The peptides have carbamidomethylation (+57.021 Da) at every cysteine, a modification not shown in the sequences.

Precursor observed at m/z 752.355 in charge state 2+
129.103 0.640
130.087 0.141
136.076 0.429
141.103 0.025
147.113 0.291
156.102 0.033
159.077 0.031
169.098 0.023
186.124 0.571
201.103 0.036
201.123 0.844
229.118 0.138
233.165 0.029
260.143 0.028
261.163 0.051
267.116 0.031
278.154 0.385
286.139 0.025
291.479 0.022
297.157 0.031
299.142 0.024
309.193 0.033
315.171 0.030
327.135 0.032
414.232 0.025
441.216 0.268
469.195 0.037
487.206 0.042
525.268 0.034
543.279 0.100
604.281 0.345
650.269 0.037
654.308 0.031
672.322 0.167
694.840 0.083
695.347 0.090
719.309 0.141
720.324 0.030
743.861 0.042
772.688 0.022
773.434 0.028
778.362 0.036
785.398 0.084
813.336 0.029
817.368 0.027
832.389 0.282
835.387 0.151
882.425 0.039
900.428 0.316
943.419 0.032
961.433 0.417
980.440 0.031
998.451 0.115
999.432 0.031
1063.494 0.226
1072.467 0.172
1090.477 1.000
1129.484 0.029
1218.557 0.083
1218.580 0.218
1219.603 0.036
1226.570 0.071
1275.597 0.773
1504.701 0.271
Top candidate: DIGKEELDYYMK, probability 99%
Bond coverage: 11 of 11
Fragment annotation: y8 1090.477; a2 201.123; y10 1275.597; y1-H2O 129.103; internal GK 186.124; imm. Y 136.076; y7 961.433; y2 278.154; y4 604.281; b8 900.428; y1 147.113; y6 832.389; y3 441.216; b9 1063.494; y9 1218.580; y8-H2O 1072.467; b6 672.322; y5 719.309; y1-NH3 130.087; b2 229.118; b5 543.279; y11 2+ 13C 695.347; b7 785.398; y11 2+ 694.840; b10 1226.570; internal EELD 487.206; b8-H2O 882.425; b5-H2O 525.268; internal YY 327.135; y7-H2O 943.419; b6-H2O 654.308; y2-H2O 260.143; b3 286.139; b4 414.232

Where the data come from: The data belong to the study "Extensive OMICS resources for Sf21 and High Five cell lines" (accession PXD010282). Species listed for the study: Spodoptera frugiperda and Trichoplusia ni. The sample: strain: High Five; material: cells; extract: tryptic peptides, high pH reversed-phase prefractionated; method: MaxQuant Andromeda peak list, HCD FTMS. Peptides were generated by digestion with trypsin. Peaks come from MaxQuant's processed lists, in which most multiply charged fragments are given as 1+.